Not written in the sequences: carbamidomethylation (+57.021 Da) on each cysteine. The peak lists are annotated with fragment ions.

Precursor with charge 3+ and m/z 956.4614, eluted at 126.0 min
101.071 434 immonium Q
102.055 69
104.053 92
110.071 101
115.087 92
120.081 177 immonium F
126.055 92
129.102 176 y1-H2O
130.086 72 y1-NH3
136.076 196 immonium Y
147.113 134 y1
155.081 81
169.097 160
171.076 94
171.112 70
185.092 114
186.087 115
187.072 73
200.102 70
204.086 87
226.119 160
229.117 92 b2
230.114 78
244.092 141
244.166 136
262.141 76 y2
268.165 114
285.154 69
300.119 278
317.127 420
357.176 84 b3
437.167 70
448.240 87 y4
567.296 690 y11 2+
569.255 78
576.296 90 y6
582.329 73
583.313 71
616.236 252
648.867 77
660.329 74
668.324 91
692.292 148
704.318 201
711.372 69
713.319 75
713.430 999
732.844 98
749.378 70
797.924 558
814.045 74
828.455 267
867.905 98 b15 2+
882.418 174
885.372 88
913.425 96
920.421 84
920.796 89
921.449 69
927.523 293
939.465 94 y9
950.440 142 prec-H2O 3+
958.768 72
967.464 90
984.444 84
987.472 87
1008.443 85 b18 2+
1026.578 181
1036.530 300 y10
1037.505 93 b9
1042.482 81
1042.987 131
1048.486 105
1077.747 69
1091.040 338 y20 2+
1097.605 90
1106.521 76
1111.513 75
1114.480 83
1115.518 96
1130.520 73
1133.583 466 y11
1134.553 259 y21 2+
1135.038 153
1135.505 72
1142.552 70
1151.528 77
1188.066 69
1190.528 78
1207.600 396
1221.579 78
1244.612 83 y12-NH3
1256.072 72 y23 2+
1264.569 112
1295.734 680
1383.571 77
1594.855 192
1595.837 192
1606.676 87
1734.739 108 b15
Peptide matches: {"LDQDQSPPRFYSGDQPPSYLGASVDK": "good, 90%"}
PTMs: none
Precursor mass error: +7.5 ppm
Backbone bonds with an ion: 13 of 25
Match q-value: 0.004
Organism: Homo sapiens
Precursor neutral mass: 2866.362 Da
Peptide ends: one end was not made by the enzyme
Stretches of unproven order: L1-D2, D4-Q5, P7-R9, F10-Q15, Y19-L20, G21-A22, S23-V24

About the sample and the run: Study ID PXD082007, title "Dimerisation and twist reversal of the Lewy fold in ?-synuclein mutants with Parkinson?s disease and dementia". Source organism: Homo sapiens. Recorded for this sample: material: brain; extract: sarkosyl-insoluble fraction; method: label-free LC-MS/MS, Q Exactive Plus. Enzyme: trypsin. Fragmented using HCD.